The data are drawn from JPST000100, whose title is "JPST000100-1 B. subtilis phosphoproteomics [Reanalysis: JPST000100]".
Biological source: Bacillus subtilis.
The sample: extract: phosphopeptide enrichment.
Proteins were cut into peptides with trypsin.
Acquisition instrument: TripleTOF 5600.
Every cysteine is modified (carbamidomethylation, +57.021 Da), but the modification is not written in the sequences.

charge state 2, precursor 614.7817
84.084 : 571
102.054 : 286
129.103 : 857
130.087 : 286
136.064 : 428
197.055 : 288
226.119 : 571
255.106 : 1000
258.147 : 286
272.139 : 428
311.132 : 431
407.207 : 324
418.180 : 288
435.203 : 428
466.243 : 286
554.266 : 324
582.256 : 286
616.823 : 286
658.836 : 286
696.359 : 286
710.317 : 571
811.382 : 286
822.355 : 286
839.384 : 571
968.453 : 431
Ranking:
  DRYFQEENK, probability 95%
Mods: none
Calculated mass: 1227.5520 Da
Mass error: -2.6 ppm
Backbone bonds with an ion: 5 of 8
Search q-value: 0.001
Measured neutral mass: 1227.549 Da
Stretches of unproven order: D1-R2, E7-K9
Matched peaks: 129.103: y1-18, 130.087: y1-17, 255.106: b2-17, 272.139: b2, 407.207: a3, 418.180: b3-17, 435.203: b3, 582.256: b4, 710.317: b5, 811.382: a6, 822.355: b6-17, 839.384: b6